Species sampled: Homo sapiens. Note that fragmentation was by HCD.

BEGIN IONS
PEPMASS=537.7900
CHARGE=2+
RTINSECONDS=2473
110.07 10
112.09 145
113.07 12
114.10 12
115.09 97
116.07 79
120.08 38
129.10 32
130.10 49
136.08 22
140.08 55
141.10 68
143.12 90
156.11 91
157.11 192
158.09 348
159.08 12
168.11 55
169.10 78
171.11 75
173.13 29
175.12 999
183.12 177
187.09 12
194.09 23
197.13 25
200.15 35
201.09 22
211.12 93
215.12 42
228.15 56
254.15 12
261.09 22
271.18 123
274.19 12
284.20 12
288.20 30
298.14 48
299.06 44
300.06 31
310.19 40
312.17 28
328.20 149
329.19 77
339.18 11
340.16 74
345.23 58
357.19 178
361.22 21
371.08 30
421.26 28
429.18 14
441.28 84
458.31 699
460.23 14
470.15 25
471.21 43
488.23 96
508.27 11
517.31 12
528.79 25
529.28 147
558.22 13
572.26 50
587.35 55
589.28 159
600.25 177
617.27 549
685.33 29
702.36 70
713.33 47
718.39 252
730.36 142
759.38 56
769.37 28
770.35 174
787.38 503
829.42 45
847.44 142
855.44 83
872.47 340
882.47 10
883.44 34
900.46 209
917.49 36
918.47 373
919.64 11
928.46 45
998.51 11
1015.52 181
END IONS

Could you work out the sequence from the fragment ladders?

Precursor m/z = 537.7900, charge = 2+, neutral mass = 1073.565 Da.

y series | from C-terminus | start H2O + H+ (19.018):
y1 175.12: +156.10 = R
y2 288.20: +113.08 = L/I
y3 345.23: +57.03 = G
y4 458.31: +113.08 = L/I
y5 587.35: +129.04 = E
y6 718.39: +131.04 = M
y7 847.44: +129.05 = E
y8 918.47: +71.03 = A
MH+ minus the last y ion: 156.10 = R

b series read N-terminus first; origin at a proton (1.007):
b2 228.15: +227.14 = possibly A + R, or L/I + N, or Q + V
b3 357.19: +129.04 = E
b4 488.23: +131.04 = M
b5 617.27: +129.04 = E
b6 730.36: +113.09 = L/I
b7 787.38: +57.02 = G
b8 900.46: +113.08 = L/I
What is left from the last b ion to MH+ less water: 156.10 = R

The peptide assignment is RAEMELGLR, for which the calculated mass is 1073.565 Da. Telling L from I takes more than these masses.

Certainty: very strong
Matched peaks: 112.09 imm R-NH3 | 143.12 int. LG-CO | 157.11 y1-H2O | 158.09 y1-NH3 | 171.11 int. LG | 175.12 y1 | 200.15 a2 | 201.09 int. AE | 211.12 b2-NH3 | 228.15 b2 | 261.09 int. EM | 271.18 y2-NH3 | 284.20 int. LGL | 288.20 y2 | 328.20 y3-NH3 | 329.19 a3 | 339.18 b3-H2O | 340.16 b3-NH3 | 345.23 y3 | 357.19 b3 | 441.28 y4-NH3 | 458.31 y4 | 460.23 a4 | 471.21 b4-NH3 | 488.23 b4 | 528.79 precursor-H2O^2+ | 529.28 precursor-NH3^2+ | 587.35 y5 | 589.28 a5 | 600.25 b5-NH3 | 617.27 b5 | 702.36 a6 | 713.33 b6-NH3 | 718.39 y6 | 730.36 b6 | 759.38 a7 | 769.37 b7-H2O | 770.35 b7-NH3 | 787.38 b7 | 829.42 y7-H2O | 847.44 y7 | 872.47 a8 | 883.44 b8-NH3 | 900.46 b8 | 918.47 y8